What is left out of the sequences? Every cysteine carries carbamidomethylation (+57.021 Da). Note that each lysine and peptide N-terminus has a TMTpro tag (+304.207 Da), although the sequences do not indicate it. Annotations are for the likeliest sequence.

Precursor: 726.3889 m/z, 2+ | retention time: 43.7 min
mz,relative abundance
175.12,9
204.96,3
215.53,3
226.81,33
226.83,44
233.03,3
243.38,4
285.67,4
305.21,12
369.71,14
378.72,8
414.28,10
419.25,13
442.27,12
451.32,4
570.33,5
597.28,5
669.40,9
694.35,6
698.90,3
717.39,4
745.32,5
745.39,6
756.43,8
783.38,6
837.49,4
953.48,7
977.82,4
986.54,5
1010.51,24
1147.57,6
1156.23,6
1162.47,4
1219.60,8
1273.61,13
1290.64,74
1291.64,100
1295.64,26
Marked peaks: 175.12 is y1, 597.28 is y4, 783.38 is y6, 953.48 is y8, 1010.51 is y9, 442.27 is b1, 570.33 is b3, 669.40 is b4, 756.43 is b5, 378.72 is b5++, 986.54 is b7, 369.71 is b5-H2O++, 837.49 is b6-H2O, 419.25 is b6-H2O++, 414.28 is a1, 717.39 is parent-H2O++, 305.21 is cleaved tag
Match: HGAVSVMQYR - 99%
Modifications: only the fixed ones
Theoretical neutral mass: 1450.7676 Da
Bond coverage: 8 of 9
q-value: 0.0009
Neutral mass: 1450.763 Da

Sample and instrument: The sample was digested using trypsin. The peptides were measured on Orbitrap Fusion Lumos.